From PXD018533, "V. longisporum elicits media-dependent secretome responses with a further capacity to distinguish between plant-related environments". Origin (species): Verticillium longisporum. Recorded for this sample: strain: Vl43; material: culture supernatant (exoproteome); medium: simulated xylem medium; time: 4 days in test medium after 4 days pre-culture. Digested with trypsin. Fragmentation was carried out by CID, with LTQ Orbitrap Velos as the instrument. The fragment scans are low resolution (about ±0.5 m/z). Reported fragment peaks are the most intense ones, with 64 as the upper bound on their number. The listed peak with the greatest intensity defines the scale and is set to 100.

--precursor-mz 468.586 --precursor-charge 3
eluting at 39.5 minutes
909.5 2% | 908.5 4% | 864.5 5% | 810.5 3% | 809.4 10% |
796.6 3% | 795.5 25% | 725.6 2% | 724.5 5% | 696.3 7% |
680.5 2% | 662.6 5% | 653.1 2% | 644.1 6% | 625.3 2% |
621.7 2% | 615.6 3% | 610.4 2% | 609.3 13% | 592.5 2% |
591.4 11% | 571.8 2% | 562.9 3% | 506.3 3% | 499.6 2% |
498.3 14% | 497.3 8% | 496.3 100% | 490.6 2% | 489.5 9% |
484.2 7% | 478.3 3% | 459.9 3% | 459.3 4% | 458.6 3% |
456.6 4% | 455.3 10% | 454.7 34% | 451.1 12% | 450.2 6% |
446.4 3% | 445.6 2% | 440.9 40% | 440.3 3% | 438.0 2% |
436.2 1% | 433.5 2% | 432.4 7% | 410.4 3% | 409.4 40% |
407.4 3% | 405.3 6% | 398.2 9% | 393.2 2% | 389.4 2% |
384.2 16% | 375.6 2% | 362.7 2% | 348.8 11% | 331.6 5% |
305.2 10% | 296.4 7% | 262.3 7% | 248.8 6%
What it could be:
- VGLHGPYALSFSR 99%
Calculated mass: 1402.7357 Da | Intensity explained: 57% | Bonds covered: 7 of 12 | Neutral mass: 1402.736 Da
Labelled peaks: 262.3 [y2]; 305.2 [y5^2+]; 398.2 [b8^2+]; 407.4 [b4]; 409.4 [y3]; 410.4 [y3 13C]; 454.7 [b9^2+]; 489.5 [b10-H2O^2+]; 496.3 [y4]; 497.3 [y4 13C]; 498.3 [b10^2+]; 591.4 [y5-H2O]; 592.5 [y5-H2O 13C]; 609.3 [y5]; 610.4 [y5 13C]; 653.1 [y12^2+]; 680.5 [y6]; 724.5 [b7]; 725.6 [b7 13C]; 795.5 [b8]; 796.6 [b8 13C]